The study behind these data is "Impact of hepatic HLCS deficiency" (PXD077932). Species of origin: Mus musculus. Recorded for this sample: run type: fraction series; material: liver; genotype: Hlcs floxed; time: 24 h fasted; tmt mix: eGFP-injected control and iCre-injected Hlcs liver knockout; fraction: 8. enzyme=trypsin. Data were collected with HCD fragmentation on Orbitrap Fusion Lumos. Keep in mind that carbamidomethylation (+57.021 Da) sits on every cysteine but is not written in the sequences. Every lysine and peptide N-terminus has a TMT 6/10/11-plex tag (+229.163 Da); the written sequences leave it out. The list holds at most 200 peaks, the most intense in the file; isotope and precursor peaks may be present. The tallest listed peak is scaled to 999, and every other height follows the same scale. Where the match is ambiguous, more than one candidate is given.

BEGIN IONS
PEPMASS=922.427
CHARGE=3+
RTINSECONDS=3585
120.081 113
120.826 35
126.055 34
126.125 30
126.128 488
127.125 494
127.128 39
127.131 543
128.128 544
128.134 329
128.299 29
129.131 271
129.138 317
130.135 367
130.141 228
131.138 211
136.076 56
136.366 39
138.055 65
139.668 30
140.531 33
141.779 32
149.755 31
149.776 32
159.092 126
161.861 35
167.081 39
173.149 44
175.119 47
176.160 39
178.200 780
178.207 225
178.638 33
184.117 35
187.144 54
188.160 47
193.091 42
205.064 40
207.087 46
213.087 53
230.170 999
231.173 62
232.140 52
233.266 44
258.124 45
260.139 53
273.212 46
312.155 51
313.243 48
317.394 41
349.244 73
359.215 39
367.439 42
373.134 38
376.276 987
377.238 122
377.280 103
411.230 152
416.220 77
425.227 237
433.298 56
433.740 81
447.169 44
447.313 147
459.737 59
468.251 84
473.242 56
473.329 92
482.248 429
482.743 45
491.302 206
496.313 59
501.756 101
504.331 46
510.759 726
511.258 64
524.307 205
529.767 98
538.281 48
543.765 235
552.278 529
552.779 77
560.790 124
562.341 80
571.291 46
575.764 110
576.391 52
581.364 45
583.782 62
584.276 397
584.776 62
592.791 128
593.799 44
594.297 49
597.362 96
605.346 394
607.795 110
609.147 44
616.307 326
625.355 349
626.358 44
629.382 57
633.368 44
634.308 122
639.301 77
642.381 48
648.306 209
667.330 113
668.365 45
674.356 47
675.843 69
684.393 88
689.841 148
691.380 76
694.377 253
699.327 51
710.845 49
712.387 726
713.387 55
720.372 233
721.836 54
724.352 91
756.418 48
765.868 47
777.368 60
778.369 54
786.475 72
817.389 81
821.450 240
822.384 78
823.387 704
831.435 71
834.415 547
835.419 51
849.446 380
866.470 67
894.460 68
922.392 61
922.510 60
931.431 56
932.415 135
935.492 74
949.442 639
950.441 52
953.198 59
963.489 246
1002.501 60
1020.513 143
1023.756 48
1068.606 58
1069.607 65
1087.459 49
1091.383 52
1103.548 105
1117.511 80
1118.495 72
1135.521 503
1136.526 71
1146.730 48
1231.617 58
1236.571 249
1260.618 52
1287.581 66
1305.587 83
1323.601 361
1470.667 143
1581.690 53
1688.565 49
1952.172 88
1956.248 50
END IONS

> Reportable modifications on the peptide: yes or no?
Yes, the peptide is modified: oxidation on M8.

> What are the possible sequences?
FFTSHNGM[Oxidation]QFSTWDNDNDK
Estimated probability: 0.99
Other possibilities: nothing close

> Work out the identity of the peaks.
120.081 [imm F] | 126.125 [reporter] | 126.128 [reporter] | 127.125 [reporter] | 127.128 [reporter] | 127.131 [reporter] | 128.128 [reporter] | 128.134 [reporter] | 129.131 [reporter] | 129.138 [reporter] | 130.135 [reporter] | 130.141 [reporter] | 131.138 [reporter] | 159.092 [imm W] | 205.064 [int GM[Oxidation]] | 230.170 [whole tag] | 231.173 [whole tag iso1] | 349.244 [a1+] | 376.276 [y1+] | 377.238 [b1+] | 377.280 [y1+ iso1] | 416.220 [b5-H2O++] | 425.227 [b5++] | 447.169 [int NGM[Oxidation]Q] | 473.242 [b6-H2O++] | 482.248 [b6++] | 491.302 [y2+] | 496.313 [a2+] | 501.756 [b7-H2O++] | 510.759 [b7++] | 511.258 [b7++ iso1] | 524.307 [b2+] | 575.764 [b8-NH3++] | 584.276 [b8++] | 584.776 [b8++ iso1] | 597.362 [a3+] | 605.346 [y3+] | 625.355 [b3+] | 626.358 [b3+ iso1] | 639.301 [b9-H2O++] | 648.306 [b9++] | 684.393 [a4+] | 694.377 [b4-H2O+] | 712.387 [b4+] | 713.387 [b4+ iso1] | 720.372 [y4+] | 721.836 [b10++] | 817.389 [y5-NH3+] | 821.450 [a5+] | 831.435 [b5-H2O+] | 834.415 [y5+] | 835.419 [y5+ iso1] | 849.446 [b5+] | 931.431 [y6-H2O+] | 932.415 [y6-NH3+] | 935.492 [a6+] | 949.442 [y6+] | 950.441 [y6+ iso1] | 963.489 [b6+] | 1002.501 [b7-H2O+] | 1020.513 [b7+] | 1103.548 [b8-CH4SO+] | 1117.511 [y7-H2O+] | 1118.495 [y7-NH3+] | 1135.521 [y7+] | 1136.526 [y7+ iso1] | 1236.571 [y8+] | 1305.587 [y9-H2O+] | 1323.601 [y9+] | 1470.667 [y10+] | 1581.690 [y11-NH3+]

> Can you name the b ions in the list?
b1, b2, b3, b4, b5, b6, b7, b8, b9 and b10.

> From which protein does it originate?
Fibrinogen gamma chain (Fgg, Q8VCM7), residues 328 to 346.

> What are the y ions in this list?
y1, y2, y3, y4, y5, y6, y7, y8, y9 and y10.

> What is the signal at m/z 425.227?
mz=425.227; ion=b5++; description=the first 5 residues (FFTSH), charge 2+